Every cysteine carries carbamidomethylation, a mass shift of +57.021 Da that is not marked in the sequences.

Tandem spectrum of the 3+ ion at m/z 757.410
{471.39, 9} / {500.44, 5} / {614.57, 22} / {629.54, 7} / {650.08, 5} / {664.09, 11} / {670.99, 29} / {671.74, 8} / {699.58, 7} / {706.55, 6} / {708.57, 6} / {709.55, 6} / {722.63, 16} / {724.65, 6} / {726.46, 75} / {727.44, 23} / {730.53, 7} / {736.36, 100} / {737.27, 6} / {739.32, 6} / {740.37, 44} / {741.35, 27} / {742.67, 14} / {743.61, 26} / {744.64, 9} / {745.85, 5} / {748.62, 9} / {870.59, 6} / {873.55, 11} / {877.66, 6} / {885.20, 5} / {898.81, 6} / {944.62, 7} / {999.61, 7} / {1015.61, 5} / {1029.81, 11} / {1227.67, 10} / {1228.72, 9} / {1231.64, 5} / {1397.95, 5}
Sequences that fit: {"VISSDRVLELDVAM[Oxidation]PGTPRAK": "almost certain, 98%"}
Intensity explained: 56% | Protein: Organic hydroperoxide resistance protein OhrA (ohrA, O34762) | Protein positions: 20-40 | Taxon: Bacillus subtilis | Measured neutral mass: 2269.208 Da | Order not shown by the fragments: S3-D5, R6-L8, L10-D11, G16-T17, P18-K21
Peaks accounted for: 726.46 (y(7)+); 740.37 (b(7)-NH3+); 741.35 (b(7)-NH3+ isotope); 727.44 (y(7)+ isotope); 614.57 (b(11)++); 873.55 (y(8)+); 1029.81 (y(19)++); 664.09 (b(12)++); 1227.67 (b(11)+); 1228.72 (b(11)+ isotope); 471.39 (y(4)+); 748.62 (y(14)-H2O++); 999.61 (b(9)+); 944.62 (y(9)+); 629.54 (y(6)+); 699.58 (b(13)++); 709.55 (y(7)-NH3+); 870.59 (b(8)+); 708.57 (y(7)-H2O+); 724.65 (y(20)+++); 885.20 (y(16)++); 1397.95 (b(13)+); 500.44 (b(9)++)

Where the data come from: The sample is from Bacillus subtilis subsp. subtilis str. 168. Recorded for this sample: strain: 168 trp+; material: cells (intracellular proteins); extract: Lys-C digest; method: LTQ Orbitrap Elite, CID. Tandem mass spectra were obtained by CID. Fragment m/z values are accurate only to about 0.5.